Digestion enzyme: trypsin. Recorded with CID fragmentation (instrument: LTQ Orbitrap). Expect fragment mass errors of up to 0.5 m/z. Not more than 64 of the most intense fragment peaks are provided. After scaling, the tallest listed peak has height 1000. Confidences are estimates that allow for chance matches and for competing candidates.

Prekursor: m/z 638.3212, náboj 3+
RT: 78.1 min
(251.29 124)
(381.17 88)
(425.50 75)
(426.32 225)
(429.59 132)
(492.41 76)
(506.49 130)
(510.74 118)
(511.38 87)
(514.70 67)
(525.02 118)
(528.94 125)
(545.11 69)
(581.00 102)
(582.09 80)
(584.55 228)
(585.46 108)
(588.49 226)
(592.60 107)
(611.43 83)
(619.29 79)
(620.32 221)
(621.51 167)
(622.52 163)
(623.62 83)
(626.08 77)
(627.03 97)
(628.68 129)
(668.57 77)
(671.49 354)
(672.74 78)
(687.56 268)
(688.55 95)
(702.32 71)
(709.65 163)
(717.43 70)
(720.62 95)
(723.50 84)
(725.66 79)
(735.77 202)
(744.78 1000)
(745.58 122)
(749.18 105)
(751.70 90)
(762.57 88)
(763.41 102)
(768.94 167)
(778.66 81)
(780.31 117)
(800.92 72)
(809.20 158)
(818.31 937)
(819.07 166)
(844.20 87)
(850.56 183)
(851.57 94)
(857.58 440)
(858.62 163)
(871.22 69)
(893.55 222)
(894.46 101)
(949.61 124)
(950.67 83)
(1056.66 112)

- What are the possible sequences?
  DYFPEQIYWSPLLNK
Certainty: 99%

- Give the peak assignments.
  a2 at 251.29, b3 at 426.32, y7^2+ at 429.59, b8^2+ at 528.94, y5 at 584.55, y5 13C at 585.46, y6 at 671.49, y12^2+ at 744.78, b6-17 at 763.41, y13^2+ at 818.31, y7 at 857.58, y7 13C at 858.62, b7 at 893.55, b7 13C at 894.46, b8 at 1056.66

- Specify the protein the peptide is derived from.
  1-phosphatidylinositol 3-phosphate 5-kinase (Pikfyve, Q9Z1T6), residues 1078 to 1092.

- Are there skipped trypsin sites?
  Zero.